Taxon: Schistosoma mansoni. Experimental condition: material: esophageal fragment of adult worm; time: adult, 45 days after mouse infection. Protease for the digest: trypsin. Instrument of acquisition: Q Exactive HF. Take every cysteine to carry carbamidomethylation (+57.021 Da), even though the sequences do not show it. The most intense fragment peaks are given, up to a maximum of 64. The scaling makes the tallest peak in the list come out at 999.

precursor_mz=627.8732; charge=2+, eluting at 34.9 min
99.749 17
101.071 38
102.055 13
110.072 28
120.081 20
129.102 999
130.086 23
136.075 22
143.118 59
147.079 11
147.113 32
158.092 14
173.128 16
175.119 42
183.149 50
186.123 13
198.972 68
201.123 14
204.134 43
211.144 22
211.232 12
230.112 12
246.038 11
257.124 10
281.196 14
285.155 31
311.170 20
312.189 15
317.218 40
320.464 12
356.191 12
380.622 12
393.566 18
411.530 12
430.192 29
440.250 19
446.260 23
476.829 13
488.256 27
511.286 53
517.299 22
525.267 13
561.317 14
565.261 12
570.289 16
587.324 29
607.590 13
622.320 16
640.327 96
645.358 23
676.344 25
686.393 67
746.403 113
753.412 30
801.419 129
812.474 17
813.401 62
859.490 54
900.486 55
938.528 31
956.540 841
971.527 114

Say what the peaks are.
129.10,y1-H2O+
956.54,y9+
746.40,y7+
640.33,internal PITQAE
143.12,a2+
859.49,y8+
511.29,internal PITQA
204.13,y2+
317.22,y3+
101.07,imm. Q
147.11,y1+
938.53,b9+
430.19,internal TQAE
645.36,y6+
130.09,y1-NH3+
446.26,y4+
517.30,y5+
440.25,internal PITQ
312.19,internal PIT
281.20,b3-H2O+
102.06,imm. E
186.12,y2-H2O+

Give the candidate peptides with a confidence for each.
GLKPITQAELGK (99%)